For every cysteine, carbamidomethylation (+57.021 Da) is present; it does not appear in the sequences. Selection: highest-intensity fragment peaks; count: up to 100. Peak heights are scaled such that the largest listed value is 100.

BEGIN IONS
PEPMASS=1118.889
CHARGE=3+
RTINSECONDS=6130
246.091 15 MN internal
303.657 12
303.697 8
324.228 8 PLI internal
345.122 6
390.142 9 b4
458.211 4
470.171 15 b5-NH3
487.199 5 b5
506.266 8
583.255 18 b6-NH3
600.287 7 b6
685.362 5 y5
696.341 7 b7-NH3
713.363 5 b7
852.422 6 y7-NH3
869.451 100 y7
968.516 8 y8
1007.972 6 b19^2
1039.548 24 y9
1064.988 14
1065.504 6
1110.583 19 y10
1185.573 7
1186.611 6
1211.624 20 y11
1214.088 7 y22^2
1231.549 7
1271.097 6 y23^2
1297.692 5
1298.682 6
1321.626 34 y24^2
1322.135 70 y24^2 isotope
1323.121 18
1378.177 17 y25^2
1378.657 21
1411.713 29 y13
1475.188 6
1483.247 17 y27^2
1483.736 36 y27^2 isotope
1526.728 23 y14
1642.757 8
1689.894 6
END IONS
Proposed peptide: SGMNPLITNSLVNRTDDN[Deamidated]AETAAVPSYSFIR
Estimated probability: 60%
Other possibilities: SGMNPLITNSLVN[Deamidated]RTDDNAETAAVPSYSFIR (prob. 25%)
The peaks do not settle the modification site.
Precursor neutral mass: 3353.645 Da

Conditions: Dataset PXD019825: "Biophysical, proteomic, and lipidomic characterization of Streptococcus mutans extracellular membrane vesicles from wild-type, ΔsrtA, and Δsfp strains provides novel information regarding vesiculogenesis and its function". The biological source of the sample is Streptococcus mutans serotype C. Experimental condition: material: cytoplasmic membrane; medium: Terleckyj defined medium; genotype: wild type. Digest: trypsin. Source instrument: Q Exactive HF.